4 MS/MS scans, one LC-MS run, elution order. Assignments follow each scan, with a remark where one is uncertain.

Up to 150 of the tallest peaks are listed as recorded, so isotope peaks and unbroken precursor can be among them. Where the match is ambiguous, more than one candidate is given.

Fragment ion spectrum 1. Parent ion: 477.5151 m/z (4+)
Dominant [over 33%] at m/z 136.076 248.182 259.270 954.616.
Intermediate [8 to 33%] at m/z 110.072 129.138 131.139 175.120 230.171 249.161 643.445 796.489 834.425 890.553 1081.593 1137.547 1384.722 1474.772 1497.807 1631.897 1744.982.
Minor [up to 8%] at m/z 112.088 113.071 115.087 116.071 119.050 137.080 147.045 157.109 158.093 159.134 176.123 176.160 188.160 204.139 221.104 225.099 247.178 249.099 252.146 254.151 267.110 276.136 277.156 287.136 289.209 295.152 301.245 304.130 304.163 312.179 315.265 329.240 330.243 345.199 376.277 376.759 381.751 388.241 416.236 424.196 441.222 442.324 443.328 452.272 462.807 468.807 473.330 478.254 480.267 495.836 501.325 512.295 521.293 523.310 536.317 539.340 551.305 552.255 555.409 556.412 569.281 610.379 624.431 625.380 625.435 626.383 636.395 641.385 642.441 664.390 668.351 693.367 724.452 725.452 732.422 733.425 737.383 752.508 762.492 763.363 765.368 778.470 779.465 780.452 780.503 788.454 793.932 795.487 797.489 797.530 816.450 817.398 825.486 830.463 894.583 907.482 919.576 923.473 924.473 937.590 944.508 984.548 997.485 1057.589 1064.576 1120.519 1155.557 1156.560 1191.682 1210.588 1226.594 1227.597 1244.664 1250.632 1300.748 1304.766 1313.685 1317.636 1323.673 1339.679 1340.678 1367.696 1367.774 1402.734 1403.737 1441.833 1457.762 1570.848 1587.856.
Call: no confident match

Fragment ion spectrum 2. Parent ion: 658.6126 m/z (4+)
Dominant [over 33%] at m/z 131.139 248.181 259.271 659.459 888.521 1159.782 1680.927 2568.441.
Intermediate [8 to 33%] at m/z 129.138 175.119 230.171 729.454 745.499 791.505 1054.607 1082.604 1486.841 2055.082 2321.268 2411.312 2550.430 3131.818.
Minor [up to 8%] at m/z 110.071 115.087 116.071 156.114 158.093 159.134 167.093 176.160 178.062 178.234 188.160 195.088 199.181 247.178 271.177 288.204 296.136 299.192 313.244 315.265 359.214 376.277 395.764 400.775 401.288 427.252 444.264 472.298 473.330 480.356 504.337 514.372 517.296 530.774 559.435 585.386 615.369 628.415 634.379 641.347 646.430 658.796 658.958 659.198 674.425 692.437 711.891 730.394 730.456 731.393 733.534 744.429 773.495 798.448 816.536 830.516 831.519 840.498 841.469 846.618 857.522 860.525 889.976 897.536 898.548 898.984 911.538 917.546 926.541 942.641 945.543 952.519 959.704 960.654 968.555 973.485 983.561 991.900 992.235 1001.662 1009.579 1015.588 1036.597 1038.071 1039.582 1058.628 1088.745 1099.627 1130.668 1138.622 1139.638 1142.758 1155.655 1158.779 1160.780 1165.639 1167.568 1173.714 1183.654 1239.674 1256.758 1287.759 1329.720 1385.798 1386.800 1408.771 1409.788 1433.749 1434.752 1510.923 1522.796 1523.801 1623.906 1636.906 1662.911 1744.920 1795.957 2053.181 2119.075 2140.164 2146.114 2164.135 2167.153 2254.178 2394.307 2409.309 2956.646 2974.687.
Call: no peptide assigned

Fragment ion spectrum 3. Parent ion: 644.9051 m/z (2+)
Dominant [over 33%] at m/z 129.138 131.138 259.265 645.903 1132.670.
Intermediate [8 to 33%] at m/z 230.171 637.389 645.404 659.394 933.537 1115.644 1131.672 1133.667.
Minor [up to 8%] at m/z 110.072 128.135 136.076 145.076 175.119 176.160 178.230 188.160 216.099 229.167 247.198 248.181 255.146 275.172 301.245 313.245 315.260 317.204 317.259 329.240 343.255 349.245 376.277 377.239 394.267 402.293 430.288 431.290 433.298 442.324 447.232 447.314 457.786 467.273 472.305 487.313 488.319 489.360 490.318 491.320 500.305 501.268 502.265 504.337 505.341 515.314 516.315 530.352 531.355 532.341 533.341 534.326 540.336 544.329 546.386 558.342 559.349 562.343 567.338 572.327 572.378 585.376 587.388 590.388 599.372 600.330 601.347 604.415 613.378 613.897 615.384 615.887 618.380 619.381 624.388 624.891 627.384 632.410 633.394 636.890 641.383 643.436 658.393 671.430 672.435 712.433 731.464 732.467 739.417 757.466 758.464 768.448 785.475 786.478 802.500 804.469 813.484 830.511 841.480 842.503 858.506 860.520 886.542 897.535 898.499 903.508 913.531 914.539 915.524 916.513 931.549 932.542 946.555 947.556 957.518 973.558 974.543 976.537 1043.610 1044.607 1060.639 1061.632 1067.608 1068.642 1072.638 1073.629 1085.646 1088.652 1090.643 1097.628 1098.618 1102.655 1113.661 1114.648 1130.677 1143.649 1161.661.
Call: (tmt)-LSQLNQK(tmt) [0.90]
Fragment matches: 128.135 tag reporter, 129.138 tag reporter, 131.138 tag reporter, 230.171 intact tag, 315.260 a1, 343.255 b1, 376.277 y1, 402.293 a2, 430.288 b2, 431.290 b2+i, 487.313 y2-NH3, 504.337 y2, 505.341 y2+i, 530.352 a3, 531.355 a3+i, 540.336 b3-H2O, 558.342 b3, 559.349 b3+i, 601.347 y3-NH3, 618.380 y3, 619.381 y3+i, 643.436 a4, 671.430 b4, 731.464 y4, 732.467 y4+i, 768.448 b5-NH3, 785.475 b5, 786.478 b5+i, 842.503 y5-NH3, 913.531 b6, 946.555 y6
Further peaks fit a co-eluting peptide: (tmt)-FRVPEGK(tmt), 2+, precursor 645.90. Ions: 433.298 y2, 533.341 b2, 562.343 y3, 632.410 b3, 659.394 y4, 758.464 y5, 858.506 b5, 915.524 b6

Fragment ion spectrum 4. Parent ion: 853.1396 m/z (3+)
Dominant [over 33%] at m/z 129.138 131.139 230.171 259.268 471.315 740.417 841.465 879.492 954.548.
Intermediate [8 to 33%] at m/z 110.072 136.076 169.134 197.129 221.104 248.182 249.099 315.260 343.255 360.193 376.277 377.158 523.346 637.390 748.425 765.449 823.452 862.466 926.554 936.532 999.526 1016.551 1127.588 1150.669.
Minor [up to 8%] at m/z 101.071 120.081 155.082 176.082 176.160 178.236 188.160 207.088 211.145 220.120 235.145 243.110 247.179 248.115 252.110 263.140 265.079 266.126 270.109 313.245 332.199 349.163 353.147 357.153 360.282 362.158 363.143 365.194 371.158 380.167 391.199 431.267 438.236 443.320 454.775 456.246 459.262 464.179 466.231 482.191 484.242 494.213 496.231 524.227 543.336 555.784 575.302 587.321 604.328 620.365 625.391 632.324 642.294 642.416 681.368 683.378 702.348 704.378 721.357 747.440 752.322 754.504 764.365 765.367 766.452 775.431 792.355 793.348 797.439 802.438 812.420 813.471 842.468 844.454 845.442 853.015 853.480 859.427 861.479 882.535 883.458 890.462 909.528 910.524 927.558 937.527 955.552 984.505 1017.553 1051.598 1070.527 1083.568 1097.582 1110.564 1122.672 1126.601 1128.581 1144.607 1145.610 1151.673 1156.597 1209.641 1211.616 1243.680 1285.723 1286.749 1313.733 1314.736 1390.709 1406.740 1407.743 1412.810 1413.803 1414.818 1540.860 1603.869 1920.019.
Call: unassigned

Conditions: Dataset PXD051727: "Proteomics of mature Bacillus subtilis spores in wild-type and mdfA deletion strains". Taxonomy: Bacillus subtilis PY79. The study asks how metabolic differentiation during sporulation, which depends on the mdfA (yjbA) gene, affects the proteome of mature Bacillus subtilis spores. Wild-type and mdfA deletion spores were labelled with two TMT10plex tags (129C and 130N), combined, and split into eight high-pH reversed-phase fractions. Sample conditions: strain: PY79; material: mature spores; extract: high pH reversed-phase peptide fraction; fraction: 6. The proteins were cleaved with trypsin. Mass spectrometer used: Orbitrap Fusion.